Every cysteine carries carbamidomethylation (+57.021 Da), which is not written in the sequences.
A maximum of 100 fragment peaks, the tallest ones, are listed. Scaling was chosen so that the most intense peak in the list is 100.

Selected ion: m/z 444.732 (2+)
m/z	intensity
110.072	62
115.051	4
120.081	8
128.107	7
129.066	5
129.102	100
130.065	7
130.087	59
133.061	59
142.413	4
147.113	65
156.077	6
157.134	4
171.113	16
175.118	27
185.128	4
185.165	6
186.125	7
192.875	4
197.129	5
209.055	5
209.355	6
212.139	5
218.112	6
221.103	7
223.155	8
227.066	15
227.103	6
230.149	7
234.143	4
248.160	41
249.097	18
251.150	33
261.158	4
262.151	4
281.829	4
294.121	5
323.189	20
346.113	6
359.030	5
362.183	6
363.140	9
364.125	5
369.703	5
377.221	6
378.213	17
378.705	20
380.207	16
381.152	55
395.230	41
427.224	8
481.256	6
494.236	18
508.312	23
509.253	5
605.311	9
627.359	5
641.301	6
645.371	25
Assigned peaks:
ion	m/z
y1 +K	147.113
y2 +T	248.160
y3 +F	395.230
y4 +L	508.312
y5 +H	645.371
y5++	323.189
b3 +DQH	381.152
b4 +L	494.236
b5 +F	641.301
y1-H2O	129.102
y1-NH3	130.087
y2-H2O	230.149
y3-H2O	377.221
y5-H2O	627.359
y6-H2O++	378.213
y6-NH3++	378.705
b2-NH3	227.066
b3-H2O	363.140
b3-NH3	364.125
int(HL-CO)	223.155
int(HL)	251.150
int(LF)	261.158
immonium H	110.072
immonium F	120.081
Leading candidate: DQHLFTK
Assignment confidence: confident
Intensity explained: 68%
Backbone bonds with an ion: 5 of 6
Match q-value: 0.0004
Protein match: Mitochondrial inner membrane m-AAA protease component paraplegin (SPG7, Q9UQ90)
Location: 613-619
Protein's organism: Homo sapiens
Precursor neutral mass: 887.449 Da
Residues the ladder does not order: D1-Q2

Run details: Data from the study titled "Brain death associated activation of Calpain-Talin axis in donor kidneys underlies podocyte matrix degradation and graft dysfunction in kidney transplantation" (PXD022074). This sample is of Homo sapiens origin. The study asks whether proteolytic degradation of podocyte cytoskeletal proteins in kidneys donated after brain death relates to post-transplant graft dysfunction. Pooled donor kidney biopsies from suboptimal and good outcome groups were separated by SDS-PAGE, and gel lanes were cut into slices for protein topography and migration analysis (PROTOMAP). Each pool was run in two aliquot lanes. Experimental condition: run type: fraction series; material: kidney cortex biopsy, pooled; fraction: gel slice 10. Enzymatic digestion was performed using trypsin. Tandem mass spectra were obtained on Q Exactive HF.